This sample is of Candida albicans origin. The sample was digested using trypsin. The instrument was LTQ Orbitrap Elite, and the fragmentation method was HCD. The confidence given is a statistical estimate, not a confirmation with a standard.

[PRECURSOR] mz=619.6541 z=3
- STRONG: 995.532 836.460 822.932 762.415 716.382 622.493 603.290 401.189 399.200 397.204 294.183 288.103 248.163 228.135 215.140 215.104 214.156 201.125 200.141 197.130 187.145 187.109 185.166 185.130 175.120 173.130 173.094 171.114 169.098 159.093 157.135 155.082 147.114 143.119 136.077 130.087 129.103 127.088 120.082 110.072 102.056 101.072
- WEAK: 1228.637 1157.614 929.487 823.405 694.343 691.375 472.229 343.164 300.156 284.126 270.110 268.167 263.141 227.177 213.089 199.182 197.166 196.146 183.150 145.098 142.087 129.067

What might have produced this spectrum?
  DVETALADLNVIGFHDK | 0.99

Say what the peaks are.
{"imm(E)": 102.06, "imm(H)": 110.07, "imm(F)": 120.08, "y1-H2O": 129.10, "y1-NH3": 130.09, "y1": 147.11, "a2": 187.11, "b2": 215.10, "int. LAD": 300.16, "int. DLN": 343.16, "y3": 399.20, "y5": 603.29, "y6": 716.38, "y8": 929.49, "y10": 1157.61, "y11": 1228.64}

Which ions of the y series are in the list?
y1, y3, y5, y6, y8, y10 and y11.

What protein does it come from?
Phosducin domain-containing protein (CAALFM_C210120WA, A0A1D8PIN9), residues 198 to 214.

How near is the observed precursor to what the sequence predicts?
Referenced to the computed m/z of 619.6511, the error is +4.8 ppm.